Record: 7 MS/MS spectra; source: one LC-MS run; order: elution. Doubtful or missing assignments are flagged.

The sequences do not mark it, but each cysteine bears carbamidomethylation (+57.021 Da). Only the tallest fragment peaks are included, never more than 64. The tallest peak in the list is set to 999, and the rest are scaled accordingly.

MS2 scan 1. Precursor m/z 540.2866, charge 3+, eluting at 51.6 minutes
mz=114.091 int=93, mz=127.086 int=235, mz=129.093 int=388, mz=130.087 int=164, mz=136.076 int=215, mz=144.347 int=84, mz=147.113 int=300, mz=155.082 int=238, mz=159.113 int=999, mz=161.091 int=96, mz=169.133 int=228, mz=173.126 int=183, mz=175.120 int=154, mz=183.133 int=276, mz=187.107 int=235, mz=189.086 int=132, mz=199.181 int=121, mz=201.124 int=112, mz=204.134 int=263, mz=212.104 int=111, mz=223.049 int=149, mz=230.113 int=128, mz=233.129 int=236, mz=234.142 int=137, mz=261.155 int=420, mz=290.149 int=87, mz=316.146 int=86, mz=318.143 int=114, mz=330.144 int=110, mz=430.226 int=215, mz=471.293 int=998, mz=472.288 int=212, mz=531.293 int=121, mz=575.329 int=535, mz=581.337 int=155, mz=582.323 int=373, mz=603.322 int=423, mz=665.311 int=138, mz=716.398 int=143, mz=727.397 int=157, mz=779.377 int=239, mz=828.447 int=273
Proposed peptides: {"SVGPYSTVTQQPLGGK": "fairly confident, 90%"}
Chemical formula: C71H115N19O24 | Mass error: +1.1 ppm
Matched peaks: y1 at 147.113, y2 at 204.134, y3 at 261.155, y5 at 471.293, y7 at 727.397, y8 at 828.447, b2 at 187.107, y1-NH3 at 130.087, y6-NH3 at 582.323, a2 at 159.113, int GP-CO at 127.086, int GP at 155.082, int ST-CO at 161.091, int TV-CO at 173.126, int ST at 189.086, int TV at 201.124, int TQ at 230.113, int GPY at 318.143, int TVTQ at 430.226, imm Y at 136.076

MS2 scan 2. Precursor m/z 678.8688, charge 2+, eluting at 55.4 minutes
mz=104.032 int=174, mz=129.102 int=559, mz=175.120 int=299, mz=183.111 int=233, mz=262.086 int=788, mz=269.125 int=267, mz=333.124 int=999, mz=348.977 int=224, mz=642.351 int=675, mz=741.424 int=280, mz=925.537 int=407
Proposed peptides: {"M[Oxidation]NAVAIVGPNGIGK": "fairly confident, 90%"}
Chemical formula: C58H101N17O18S | Mass error: -0.1 ppm
Matched peaks: y7 at 642.351, y8 at 741.424, y10 at 925.537, b2 at 262.086, b3 at 333.124, y1-H2O at 129.102, b3-CH4SO at 269.125

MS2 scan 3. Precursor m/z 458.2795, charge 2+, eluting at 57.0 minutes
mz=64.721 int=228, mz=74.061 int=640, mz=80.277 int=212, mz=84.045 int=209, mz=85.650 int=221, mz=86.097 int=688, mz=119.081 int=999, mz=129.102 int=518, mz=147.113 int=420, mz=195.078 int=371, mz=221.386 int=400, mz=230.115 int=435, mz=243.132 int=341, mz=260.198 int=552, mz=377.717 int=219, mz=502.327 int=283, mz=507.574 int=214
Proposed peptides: {"TQAILEIK": "leaning, 75%", "something else": "doubtful, 25%"}
Matched peaks: y1 at 147.113, y2 at 260.198, y4 at 502.327, b2 at 230.115, y1-H2O at 129.102, a1 at 74.061, int LE at 243.132, imm E-H2O at 84.045, imm L/I at 86.097

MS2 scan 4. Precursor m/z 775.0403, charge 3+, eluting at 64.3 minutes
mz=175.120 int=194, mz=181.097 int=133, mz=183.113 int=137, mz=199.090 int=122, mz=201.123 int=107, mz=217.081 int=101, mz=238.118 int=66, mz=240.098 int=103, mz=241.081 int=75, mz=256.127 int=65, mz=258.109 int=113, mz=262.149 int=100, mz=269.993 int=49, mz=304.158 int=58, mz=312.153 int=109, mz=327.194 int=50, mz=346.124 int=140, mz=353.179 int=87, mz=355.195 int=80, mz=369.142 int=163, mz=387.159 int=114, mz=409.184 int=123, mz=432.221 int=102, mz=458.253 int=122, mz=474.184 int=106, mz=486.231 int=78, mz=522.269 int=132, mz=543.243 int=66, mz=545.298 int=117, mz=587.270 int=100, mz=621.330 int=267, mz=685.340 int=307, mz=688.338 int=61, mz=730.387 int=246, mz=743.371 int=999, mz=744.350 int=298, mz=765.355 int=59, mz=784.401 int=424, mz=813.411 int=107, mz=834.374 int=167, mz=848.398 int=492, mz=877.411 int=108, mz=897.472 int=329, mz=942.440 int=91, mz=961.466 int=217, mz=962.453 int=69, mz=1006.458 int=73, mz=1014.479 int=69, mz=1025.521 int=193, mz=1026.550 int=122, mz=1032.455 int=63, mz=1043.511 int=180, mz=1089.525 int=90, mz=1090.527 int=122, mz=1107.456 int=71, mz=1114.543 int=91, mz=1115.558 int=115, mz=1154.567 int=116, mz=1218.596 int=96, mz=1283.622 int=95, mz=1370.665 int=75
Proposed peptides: {"MPSAVGYQPTLATEM[Oxidation]GQLQER": "fairly confident, 90%"}
Chemical formula: C98H159N27O34S2 | Mass error: +0.3 ppm
Matched peaks: y1 at 175.120, y2 at 304.158, y3 at 432.221, y4 at 545.298, y6 at 730.387, y7 at 877.411, y8 at 1006.458, b4 at 387.159, b5 at 486.231, b8 at 834.374, b10 at 1032.455, y7-CH4SO at 813.411, y10-CH4SO at 1114.543, y12-NH3 2+ at 688.338, b10-H2O at 1014.479
Apparently also in the isolation window: ISEEQLYYLM[Oxidation]SR [z=2] - b2 at 201.123, y2 at 262.149, y3 at 409.184, y4 at 522.269, y7 at 961.466, y8 at 1089.525

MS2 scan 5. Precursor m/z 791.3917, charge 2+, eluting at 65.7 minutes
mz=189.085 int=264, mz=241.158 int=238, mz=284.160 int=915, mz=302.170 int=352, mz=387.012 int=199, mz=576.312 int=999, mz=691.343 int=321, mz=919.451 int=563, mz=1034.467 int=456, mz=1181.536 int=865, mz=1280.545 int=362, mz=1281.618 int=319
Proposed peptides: {"TSIVFDEVDTGVSGR": "confident, 99%"}
Chemical formula: C67H108N18O26 | Mass error: +0.4 ppm
Matched peaks: y6 at 576.312, y7 at 691.343, y9 at 919.451, y10 at 1034.467, y11 at 1181.536, b2 at 189.085, b3 at 302.170, b3-H2O at 284.160

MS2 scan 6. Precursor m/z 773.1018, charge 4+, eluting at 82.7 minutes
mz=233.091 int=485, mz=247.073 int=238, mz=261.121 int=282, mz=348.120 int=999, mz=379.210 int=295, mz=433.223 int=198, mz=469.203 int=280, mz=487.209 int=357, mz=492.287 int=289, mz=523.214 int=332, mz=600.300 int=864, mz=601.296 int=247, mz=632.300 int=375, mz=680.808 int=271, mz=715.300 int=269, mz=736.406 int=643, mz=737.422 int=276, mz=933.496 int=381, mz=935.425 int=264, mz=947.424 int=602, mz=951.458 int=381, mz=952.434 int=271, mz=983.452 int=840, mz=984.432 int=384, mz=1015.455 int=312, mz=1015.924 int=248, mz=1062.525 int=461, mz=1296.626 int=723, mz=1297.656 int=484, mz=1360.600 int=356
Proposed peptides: {"TMDIGGDKELPYFDM[Oxidation]PHEM[Oxidation]NPFLGFR": "fairly confident, 90%"}
Chemical formula: C138H201N33O42S3 | Mass error: +0.4 ppm
Matched peaks: y3 at 379.210, y4 at 492.287, y6 at 736.406, y10 2+ at 632.300, y16 2+ at 1015.455, b3 at 348.120, b9 at 947.424, y8-CH4SO at 933.496, y10-CH4SO 2+ at 600.300, y16-CH4SO 2+ at 983.452

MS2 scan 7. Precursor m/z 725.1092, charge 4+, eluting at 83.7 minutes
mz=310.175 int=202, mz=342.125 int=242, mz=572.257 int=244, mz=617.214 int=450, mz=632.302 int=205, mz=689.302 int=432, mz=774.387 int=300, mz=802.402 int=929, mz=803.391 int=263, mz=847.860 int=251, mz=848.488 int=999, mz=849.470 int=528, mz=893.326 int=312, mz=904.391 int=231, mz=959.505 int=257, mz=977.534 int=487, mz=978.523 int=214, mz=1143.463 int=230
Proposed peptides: {"SHHNVGGLPEDM[Oxidation]QFELIEPLNTLYK": "fairly confident, 90%"}
Chemical formula: C129H197N33O41S | Mass error: +0.4 ppm
Matched peaks: y2 at 310.175, y7 at 848.488, y8 at 977.534, b6 at 632.302, b7 at 689.302, b8 at 802.402, b11 2+ at 572.257, b15 2+ at 847.860, b16 2+ at 904.391, y8-H2O at 959.505

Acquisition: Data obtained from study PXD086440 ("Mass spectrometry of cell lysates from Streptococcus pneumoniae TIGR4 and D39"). The study covers Streptococcus pneumoniae TIGR4 and Streptococcus pneumoniae D39. Cell lysates of Streptococcus pneumoniae strains TIGR4, a TIGR4 prp deletion mutant and D39 were fractionated by size-exclusion chromatography to identify an unknown protease. Protein bands from SDS-PAGE of the collected fractions were excised and identified by LC-MS/MS. The sample: strain: TIGR4; genotype: wild type; material: cell lysate; extract: size-exclusion fractions 4-5, >10 kDa, SDS-PAGE band. Proteins were subjected to digestion with trypsin. Run on Q Exactive HF.